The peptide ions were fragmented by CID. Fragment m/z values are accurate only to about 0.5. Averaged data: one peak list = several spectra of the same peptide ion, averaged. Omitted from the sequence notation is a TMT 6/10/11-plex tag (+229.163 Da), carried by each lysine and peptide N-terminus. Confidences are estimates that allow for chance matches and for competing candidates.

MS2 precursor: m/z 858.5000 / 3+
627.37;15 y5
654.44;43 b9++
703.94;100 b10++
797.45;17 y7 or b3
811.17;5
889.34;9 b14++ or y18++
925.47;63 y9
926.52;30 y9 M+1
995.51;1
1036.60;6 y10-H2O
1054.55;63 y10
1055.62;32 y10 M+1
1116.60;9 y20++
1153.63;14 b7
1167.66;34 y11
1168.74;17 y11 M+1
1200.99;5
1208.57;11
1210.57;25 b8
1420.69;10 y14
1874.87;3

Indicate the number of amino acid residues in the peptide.
Number of residues: 21.

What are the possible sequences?
LKPIGDAGPVIEAGGIFAYAR
Probability: 99%

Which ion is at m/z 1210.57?
m/z 1210.57 is due to b8, that is, the first 8 residues (LKPIGDAG), charge 1+.

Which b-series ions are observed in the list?
b7, b8, b9 and b10.